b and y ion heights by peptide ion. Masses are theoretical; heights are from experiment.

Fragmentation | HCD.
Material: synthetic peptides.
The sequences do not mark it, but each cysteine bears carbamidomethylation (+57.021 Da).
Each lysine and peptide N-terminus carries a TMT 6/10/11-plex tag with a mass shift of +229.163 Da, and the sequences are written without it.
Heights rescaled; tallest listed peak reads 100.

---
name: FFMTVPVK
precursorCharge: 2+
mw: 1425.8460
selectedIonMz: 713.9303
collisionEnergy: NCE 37
masses: [572.397,376.276,377.239,756.395,524.307,855.464,655.348,671.465,772.513,475.344,903.553,1050.622]
heights: [100,42,31,27,23,18,15,11,7,5,5,4]
ion: ["y3","y1","b1","b4","b2","b5","b3","y4","y5","y2","y6","y7"]

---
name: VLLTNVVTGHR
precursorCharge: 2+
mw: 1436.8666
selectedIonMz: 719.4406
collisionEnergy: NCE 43
masses: [175.119,329.239,442.323,770.497,555.407,869.566,1109.643,656.454,883.474,996.559,369.199,470.247,312.178,782.427,968.634,569.315,668.384]
heights: [100,48,31,18,16,12,12,10,9,7,6,5,4,4,4,3,3]
ion: ["y1","b1","b2","b5","b3","b6","y10","b4","y8","y9","y3","y4","y2","y7","b7","y5","y6"]

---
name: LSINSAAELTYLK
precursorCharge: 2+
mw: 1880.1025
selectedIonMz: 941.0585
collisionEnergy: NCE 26
masses: [376.276,343.254,866.555,753.471,489.360,1015.562,652.423,815.482,657.413,543.370,769.935,1066.635,886.520,744.445,995.597,1128.646,1137.672,1229.694,1505.841,1224.704]
heights: [100,89,44,42,41,41,39,34,32,29,29,25,24,23,22,16,15,14,14,13]
ion: ["y1","b1","y5","y4","y2","b8","y3","b6","b4","b3","y12^2","y7","b7","b5","y6","b9","y8","b10","b12","y9"]

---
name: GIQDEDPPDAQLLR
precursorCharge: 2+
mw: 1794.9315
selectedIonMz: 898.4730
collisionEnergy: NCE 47
masses: [287.192,175.119,600.383,643.361,400.276,909.515,887.431,528.334,288.203,401.287,772.404,529.346,715.410,577.296,812.462]
heights: [100,66,53,33,31,30,28,16,15,10,7,6,5,3,3]
ion: ["b1","y1","y5","b4","b2","y8","b6","b3","y2","y3","b5","y4","y6","y10^2","y7"]

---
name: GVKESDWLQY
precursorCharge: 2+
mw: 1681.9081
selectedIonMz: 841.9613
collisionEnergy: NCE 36
masses: [537.813,630.853,687.395,1074.620,751.424,1260.699,182.081,287.192,310.140,386.260,872.561,1373.783,480.300,743.518]
heights: [100,26,17,14,10,4,2,2,2,2,2,2,1,1]
ion: ["b6^2","b7^2","b8^2","b6","b9^2","b7","y1","b1","y2","b2","b4","b8","b5^2","b3"]